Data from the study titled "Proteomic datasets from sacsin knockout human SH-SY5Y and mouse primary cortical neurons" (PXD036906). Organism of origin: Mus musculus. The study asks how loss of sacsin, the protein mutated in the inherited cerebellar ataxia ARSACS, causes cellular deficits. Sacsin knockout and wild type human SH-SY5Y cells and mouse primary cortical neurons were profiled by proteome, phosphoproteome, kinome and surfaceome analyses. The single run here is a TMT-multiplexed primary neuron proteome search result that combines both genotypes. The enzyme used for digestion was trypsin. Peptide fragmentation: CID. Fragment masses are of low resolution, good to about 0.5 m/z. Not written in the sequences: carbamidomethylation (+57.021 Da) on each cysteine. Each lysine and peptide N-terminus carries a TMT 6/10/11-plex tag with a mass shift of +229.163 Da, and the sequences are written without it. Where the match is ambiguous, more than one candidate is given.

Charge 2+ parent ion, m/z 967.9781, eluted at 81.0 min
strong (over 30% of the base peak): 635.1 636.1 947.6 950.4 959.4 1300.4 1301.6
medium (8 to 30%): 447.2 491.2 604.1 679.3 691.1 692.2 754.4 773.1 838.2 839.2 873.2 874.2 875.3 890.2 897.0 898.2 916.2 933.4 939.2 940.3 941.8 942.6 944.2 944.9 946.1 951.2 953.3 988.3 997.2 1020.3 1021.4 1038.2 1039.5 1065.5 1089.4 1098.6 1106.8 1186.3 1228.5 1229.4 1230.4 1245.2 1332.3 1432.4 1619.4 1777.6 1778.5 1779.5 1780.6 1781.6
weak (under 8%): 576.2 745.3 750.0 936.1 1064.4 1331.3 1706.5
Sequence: SSSLSFTVFDMSGQGR
Estimated probability: 99%
Precursor error: +0.5 ppm
Bonds covered: 8 of 15
Residues whose order the peaks leave open: S1-S3, M11-R16
Peak annotations: 491.2 is b3, 576.2 is a4, 604.1 is b4, 635.1 is y6, 691.1 is b5, 692.2 is b5 isotope, 750.0 is y7, 838.2 is b6, 897.0 is y8, 939.2 is b7, 1020.3 is b8-H2O, 1038.2 is b8, 1300.4 is b10, 1331.3 is y12